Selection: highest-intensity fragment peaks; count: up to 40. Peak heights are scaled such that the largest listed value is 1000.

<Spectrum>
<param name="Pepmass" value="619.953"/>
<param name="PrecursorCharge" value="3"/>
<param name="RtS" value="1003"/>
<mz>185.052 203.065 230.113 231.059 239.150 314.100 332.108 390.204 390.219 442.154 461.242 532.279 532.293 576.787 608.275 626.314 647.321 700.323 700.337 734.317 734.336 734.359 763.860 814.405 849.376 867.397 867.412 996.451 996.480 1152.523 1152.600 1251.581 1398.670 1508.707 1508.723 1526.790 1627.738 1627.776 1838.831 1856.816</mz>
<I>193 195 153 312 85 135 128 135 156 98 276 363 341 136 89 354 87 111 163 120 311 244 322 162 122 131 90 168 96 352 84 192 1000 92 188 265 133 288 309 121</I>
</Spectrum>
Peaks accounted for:
a2	203.065
internal-TQ	230.113
b2	231.059
b3-H2O	314.100
b3	332.108
y3	390.204
b4-H2O	442.154
y4	461.242
y5	532.279
y10^2+	576.787
y11^2+	626.314
y6	647.321
y7	734.336
y13^2+	763.860
y14^2+	814.405
y8	849.376
y9	996.451
y10	1152.523
y11	1251.581
y12	1398.670
y13-H2O	1508.723
y13	1526.790
y14	1627.776
Likeliest peptide: DDTQFVRFDSDAASQR
Estimated probability: 99%
Next best: n/a
Modified residues: none | Theoretical neutral mass: 1856.8289 Da | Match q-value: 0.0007 | Organism: Homo sapiens | Neutral mass: 1856.837 Da | Residues the ladder does not order: S14-R16

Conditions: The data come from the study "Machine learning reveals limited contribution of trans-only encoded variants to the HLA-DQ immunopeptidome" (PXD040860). This one is from Homo sapiens. Conditions of this sample: run type: fraction series; strain: IHW09031; material: HLA-homozygous B lymphoblastoid cells; medium: RPMI with 15% fetal bovine serum and sodium pyruvate; extract: HLA-DQ-bound peptides (SPVL3 antibody affinity eluate); fraction: RP-HPLC fraction 19. No protease step here; the peptides were measured undigested. Acquisition instrument: TripleTOF 5600.